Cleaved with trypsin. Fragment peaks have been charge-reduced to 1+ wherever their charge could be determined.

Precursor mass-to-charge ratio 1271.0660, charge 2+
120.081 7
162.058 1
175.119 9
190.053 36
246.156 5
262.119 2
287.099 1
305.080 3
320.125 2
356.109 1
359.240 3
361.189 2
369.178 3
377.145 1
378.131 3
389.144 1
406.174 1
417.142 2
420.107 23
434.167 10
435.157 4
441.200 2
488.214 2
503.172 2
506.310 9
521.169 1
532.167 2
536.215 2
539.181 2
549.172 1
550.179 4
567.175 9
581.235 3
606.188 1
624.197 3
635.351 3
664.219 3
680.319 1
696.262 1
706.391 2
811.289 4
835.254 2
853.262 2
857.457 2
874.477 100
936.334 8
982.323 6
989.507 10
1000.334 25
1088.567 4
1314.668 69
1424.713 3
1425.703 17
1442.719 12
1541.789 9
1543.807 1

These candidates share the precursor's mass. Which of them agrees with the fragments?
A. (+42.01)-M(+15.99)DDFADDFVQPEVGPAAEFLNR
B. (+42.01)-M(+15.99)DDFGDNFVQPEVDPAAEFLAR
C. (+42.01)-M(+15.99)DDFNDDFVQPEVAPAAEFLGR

B, which is (+42.01)-M(+15.99)DDFGDNFVQPEVDPAAEFLAR. Matched fragment ions of the b and y series: 5 for A, 19 for B and 5 for C.

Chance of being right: 99%
What each peak is:
- y1 +R, 175.119
- y2 +A, 246.156
- y3 +L, 359.240
- y4 +F, 506.310
- y5 +E, 635.351
- y6 +A, 706.391
- y8 +PA, 874.477
- y9 +D, 989.507
- y10 +V, 1088.567
- y12 +PE, 1314.668
- y13 +Q, 1442.719
- y14 +V, 1541.789
- b1 +(+42.01)-M(+15.99), 190.053
- b2 +D, 305.080
- b3 +D, 420.107
- b4 +F, 567.175
- b5 +G, 624.197
- b7 +DN, 853.262
- b8 +F, 1000.334
- y8-NH3, 857.457
- y13-H2O, 1424.713
- y13-NH3, 1425.703
- b3-CH4SO, 356.109
- b5-H2O, 606.188
- b7-H2O, 835.254
- b8-CH4SO, 936.334
- b8-H2O, 982.323
- a1, 162.058
- a4, 539.181
- NF internal, 262.119
- GDN internal, 287.099
- DFG internal, 320.125
- NFV internal, 361.189
- PAAE internal, 369.178
- DNF internal, 377.145
- DDF internal, 378.131
- FGDN internal, 434.167
- PEVD internal, 441.200
- immonium F, 120.081